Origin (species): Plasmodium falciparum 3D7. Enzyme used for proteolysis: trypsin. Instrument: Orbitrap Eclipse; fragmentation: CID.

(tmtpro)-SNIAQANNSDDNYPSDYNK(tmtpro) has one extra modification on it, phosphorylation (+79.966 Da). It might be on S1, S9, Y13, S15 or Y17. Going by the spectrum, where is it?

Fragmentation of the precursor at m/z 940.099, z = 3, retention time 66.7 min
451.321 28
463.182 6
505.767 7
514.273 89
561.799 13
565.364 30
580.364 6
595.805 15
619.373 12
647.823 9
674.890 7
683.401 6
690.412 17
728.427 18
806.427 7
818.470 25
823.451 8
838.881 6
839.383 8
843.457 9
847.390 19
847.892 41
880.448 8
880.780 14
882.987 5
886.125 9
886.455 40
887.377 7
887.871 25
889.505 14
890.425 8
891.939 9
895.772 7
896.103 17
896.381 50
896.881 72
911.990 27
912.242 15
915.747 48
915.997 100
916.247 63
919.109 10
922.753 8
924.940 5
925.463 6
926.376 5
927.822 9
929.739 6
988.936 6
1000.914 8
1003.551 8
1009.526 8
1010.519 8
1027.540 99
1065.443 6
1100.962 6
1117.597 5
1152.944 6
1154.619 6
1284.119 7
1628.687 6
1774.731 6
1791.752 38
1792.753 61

For y7++ at 595.805 and b12 at 1628.687, S9 gives a match and placement on Y13 gives none. The assignment to S9 agrees with y6++ at 514.273, y6 at 1027.540 and b13 at 1791.752, while the assignment to S15 does not. b4 at 690.412, b5 at 818.470 and b6 at 889.505 can be matched with the modification on S9, but not with it on S1. The answer is S9, corresponding to (tmtpro)-SNIAQANNS(ph)DDNYPSDYNK(tmtpro).

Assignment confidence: 0.85
Alternatives: (tmtpro)-SNIAQANNSDDNY(ph)PSDYNK(tmtpro) (prob. 0.10)
What each peak is (first sequence): 1027.540 is y6, 514.273 is y6++, 1792.753 is b13 isotope, 1791.752 is b13, 565.364 is y2, 451.321 is y1, 818.470 is b5, 728.427 is y3, 690.412 is b4, 595.805 is y7++, 889.505 is b6, 619.373 is b3, 843.457 is y4, 1003.551 is b7, 1010.519 is y6-NH3, 1000.914 is y14++, 1009.526 is y6-H2O, 1628.687 is b12, 463.182 is YPSD internal, 1774.731 is b13-NH3, 1117.597 is b8